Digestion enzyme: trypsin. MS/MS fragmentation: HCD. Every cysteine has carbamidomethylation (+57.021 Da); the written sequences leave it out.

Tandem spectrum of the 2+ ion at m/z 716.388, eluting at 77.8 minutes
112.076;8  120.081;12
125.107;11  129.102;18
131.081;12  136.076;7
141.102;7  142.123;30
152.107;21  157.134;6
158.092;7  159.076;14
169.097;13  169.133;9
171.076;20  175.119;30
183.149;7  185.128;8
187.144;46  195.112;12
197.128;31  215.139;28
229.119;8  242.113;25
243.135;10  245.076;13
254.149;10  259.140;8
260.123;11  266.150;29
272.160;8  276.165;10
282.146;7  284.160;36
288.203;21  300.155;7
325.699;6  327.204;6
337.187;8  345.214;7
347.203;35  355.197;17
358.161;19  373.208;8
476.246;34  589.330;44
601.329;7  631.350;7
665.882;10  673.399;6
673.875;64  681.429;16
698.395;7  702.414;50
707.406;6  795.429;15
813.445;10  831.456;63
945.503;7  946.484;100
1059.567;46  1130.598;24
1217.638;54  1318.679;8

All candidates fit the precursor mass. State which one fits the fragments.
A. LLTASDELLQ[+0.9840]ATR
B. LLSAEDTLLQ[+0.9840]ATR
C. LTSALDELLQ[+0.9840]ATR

C fits best.

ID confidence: 99%
Identified fragments:
y8 946.484
y7 831.456
y11 1217.638
y6 702.414
y9 1059.567
a2 187.144
y5 589.330
b3-H2O 284.160
y3 347.203
y4 476.246
b2-H2O 197.128
y1 175.119
b2 215.139
int(TSA-H2O) 242.113
y10 1130.598
int(LDE) 358.161
b4-H2O 355.197
int(SA) 159.076
int(DE) 245.076
int(SA-CO) 131.081
int(TSA) 260.123
y2 276.165
int(EL) 243.135
int(SAL-H2O) 254.149
y7-H2O 813.445
int(LD) 229.119
b4 373.208
int(AL) 185.128
y12 1318.679
y2-NH3 259.140
int(SAL) 272.160
int(ALD) 300.155
a4 345.214
y1-NH3 158.092
int(AL-CO) 157.134